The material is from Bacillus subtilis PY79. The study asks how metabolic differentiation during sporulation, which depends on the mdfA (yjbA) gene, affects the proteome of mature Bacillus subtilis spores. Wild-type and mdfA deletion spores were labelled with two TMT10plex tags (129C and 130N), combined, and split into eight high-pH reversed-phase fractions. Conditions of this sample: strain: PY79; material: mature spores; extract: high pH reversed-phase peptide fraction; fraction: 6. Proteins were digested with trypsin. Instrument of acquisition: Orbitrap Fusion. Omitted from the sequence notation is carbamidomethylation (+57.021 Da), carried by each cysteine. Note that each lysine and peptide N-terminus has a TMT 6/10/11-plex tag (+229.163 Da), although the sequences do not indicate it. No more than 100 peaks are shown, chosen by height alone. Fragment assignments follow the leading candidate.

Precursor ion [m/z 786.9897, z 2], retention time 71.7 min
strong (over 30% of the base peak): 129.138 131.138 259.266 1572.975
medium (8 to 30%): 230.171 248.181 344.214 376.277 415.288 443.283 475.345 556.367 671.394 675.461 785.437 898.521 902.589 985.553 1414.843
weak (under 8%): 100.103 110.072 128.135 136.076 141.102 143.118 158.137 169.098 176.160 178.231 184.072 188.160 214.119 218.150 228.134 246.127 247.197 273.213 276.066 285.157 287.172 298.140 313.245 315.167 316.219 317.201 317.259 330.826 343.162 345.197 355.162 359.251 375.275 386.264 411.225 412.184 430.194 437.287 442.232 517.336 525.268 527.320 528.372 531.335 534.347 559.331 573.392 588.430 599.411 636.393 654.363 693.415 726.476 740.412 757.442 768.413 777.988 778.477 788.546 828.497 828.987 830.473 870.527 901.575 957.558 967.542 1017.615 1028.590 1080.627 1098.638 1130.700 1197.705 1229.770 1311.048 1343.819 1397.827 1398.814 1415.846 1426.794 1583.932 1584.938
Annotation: 376.277: y1 +K, 475.345: y2 +V, 588.430: y3 +L, 675.461: y4 +S, 902.589: y6 +NI, 1017.615: y7 +D, 1130.700: y8 +I, 1229.770: y9 +V, 344.214: b1 +N, 443.283: b2 +V, 556.367: b3 +I, 671.394: b4 +D, 898.521: b6 +NI, 985.553: b7 +S, 1098.638: b8 +L, 1197.705: b9 +V, 359.251: y1-NH3, 386.264: y5-NH3++, 654.363: b4-NH3, 768.413: b5-NH3, 967.542: b7-H2O, 1080.627: b8-H2O, 316.219: a1, 415.288: a2, 528.372: a3, 870.527: a6, 957.558: a7, 777.988: prec-H2O++, 778.477: prec-NH3++, 1572.975: prec, 228.134: internal NI, 315.167: internal NIS, 343.162: internal IDN, 430.194: internal DNIS, 442.232: internal VIDN, 230.171: intact tag, 128.135: tag reporter, 129.138: tag reporter, 131.138: tag reporter
Rank 1: NVIDNISLVK (confidence 99%)
Modifications: only the fixed ones; Formula: C65[13C]8H127N15[15N]2O20; Calculated monoisotopic mass: 1571.9652 Da; Mass error: -0.2 ppm; Protein match: CdaA regulatory protein CdaR (cdaR, O34659); Organism: Bacillus subtilis; Neutral mass: 1571.965 Da; Order not shown by the fragments: N5-I6